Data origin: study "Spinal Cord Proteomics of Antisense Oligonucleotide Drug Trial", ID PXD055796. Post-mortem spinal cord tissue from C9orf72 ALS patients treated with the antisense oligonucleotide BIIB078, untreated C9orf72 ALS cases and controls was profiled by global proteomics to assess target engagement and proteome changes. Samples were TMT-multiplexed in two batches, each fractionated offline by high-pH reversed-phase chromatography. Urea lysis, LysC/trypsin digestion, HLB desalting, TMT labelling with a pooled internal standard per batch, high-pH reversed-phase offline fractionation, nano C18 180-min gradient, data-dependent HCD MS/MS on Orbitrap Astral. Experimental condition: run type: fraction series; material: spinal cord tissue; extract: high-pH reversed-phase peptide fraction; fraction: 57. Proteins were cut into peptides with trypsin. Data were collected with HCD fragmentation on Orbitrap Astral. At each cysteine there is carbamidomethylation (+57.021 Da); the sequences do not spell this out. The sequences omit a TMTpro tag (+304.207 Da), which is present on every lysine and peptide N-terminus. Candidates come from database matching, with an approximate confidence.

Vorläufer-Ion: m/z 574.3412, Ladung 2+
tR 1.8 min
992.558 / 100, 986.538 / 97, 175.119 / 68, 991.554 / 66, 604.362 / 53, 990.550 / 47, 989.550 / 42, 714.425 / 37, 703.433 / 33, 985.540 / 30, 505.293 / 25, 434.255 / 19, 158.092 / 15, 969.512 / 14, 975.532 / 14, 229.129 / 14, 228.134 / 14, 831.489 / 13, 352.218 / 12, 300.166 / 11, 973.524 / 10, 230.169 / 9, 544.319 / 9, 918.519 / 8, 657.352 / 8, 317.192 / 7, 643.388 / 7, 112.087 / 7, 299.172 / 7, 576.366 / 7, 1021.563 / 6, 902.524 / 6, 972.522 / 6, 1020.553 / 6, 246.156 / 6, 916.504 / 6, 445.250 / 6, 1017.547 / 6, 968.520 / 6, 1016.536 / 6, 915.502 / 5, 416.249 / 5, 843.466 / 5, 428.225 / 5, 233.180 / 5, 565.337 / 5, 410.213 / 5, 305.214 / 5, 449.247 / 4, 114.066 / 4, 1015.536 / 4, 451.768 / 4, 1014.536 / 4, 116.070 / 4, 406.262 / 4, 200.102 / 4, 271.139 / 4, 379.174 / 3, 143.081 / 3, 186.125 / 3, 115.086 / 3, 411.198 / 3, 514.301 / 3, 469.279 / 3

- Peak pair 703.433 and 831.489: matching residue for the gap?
  The separation is 128.056, consistent with glutamine (Q) at residue mass 128.059.

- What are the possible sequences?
  EAVVQAAR - 99%

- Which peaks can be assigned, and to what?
  112.087	R-NH3 immonium
158.092	y1-NH3
175.119	y1
229.129	y2-NH3
246.156	y2
271.139	internal-QAA
299.172	internal-VQA
300.166	y3-NH3
305.214	tag ion
317.192	y3
406.262	a1
428.225	y4-NH3
434.255	b1
445.250	y4
505.293	b2
544.319	y5
565.337	p-H2O++
576.366	a3
604.362	b3
643.388	y6
703.433	b4
714.425	y7
831.489	b5
902.524	b6

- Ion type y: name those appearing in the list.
  y1, y2, y3, y4, y5, y6 and y7.